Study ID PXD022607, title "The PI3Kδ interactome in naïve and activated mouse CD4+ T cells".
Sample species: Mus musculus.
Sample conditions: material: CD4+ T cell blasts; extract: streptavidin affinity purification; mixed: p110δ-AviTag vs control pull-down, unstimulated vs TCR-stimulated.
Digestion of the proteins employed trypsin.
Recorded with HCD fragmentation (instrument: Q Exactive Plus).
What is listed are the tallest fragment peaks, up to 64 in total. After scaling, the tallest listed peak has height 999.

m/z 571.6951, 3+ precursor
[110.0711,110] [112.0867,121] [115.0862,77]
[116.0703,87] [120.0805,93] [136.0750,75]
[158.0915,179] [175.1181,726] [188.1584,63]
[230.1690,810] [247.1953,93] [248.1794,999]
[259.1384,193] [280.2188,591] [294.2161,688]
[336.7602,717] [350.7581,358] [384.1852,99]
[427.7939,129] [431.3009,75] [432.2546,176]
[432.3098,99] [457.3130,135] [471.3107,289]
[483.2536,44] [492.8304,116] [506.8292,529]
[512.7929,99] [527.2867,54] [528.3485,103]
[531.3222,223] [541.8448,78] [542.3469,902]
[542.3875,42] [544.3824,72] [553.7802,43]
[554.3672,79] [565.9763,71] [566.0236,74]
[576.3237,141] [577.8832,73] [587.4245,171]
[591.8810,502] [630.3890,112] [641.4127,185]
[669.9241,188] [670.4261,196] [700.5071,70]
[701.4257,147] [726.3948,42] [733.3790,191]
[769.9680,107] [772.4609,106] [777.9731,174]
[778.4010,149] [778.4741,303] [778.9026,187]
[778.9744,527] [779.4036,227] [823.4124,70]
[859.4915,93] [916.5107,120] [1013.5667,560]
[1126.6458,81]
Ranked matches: {"(tmt)-K(tmt)LPGSAAVVGVTR": "confident, 99%"}
Monoisotopic mass: 1712.0714 Da
Share of listed intensity explained: 57%
Cleavages seen: 11 of 12
Observed mass: 1712.063 Da
Peak identities:
[110.0711,110][n/a] [112.0867,121][R-NH3 immonium] [115.0862,77][n/a]
[116.0703,87][n/a] [120.0805,93][n/a] [136.0750,75][n/a]
[158.0915,179][y1-NH3] [175.1181,726][y1] [188.1584,63][n/a]
[230.1690,810][whole tag] [247.1953,93][n/a] [248.1794,999][n/a]
[259.1384,193][y2-NH3] [280.2188,591][n/a] [294.2161,688][b1^2]
[336.7602,717][n/a] [350.7581,358][b2^2] [384.1852,99][internal-PGSAA]
[427.7939,129][b4^2] [431.3009,75][n/a] [432.2546,176][y4]
[432.3098,99][n/a] [457.3130,135][n/a] [471.3107,289][b5^2]
[483.2536,44][internal-PGSAAV] [492.8304,116][n/a] [506.8292,529][b6^2]
[512.7929,99][n/a] [527.2867,54][n/a] [528.3485,103][n/a]
[531.3222,223][y5] [541.8448,78][n/a] [542.3469,902][b7^2]
[542.3875,42][n/a] [544.3824,72][n/a] [553.7802,43][n/a]
[554.3672,79][n/a] [565.9763,71][n/a] [566.0236,74][p-NH3^3]
[576.3237,141][n/a] [577.8832,73][n/a] [587.4245,171][b1]
[591.8810,502][b8^2] [630.3890,112][y6] [641.4127,185][b9^2]
[669.9241,188][b10^2] [670.4261,196][b10^2 isotope] [700.5071,70][b2]
[701.4257,147][y7] [726.3948,42][n/a] [733.3790,191][n/a]
[769.9680,107][n/a] [772.4609,106][y8] [777.9731,174][n/a]
[778.4010,149][n/a] [778.4741,303][n/a] [778.9026,187][n/a]
[778.9744,527][n/a] [779.4036,227][n/a] [823.4124,70][n/a]
[859.4915,93][y9] [916.5107,120][y10] [1013.5667,560][y11]
[1126.6458,81][y12]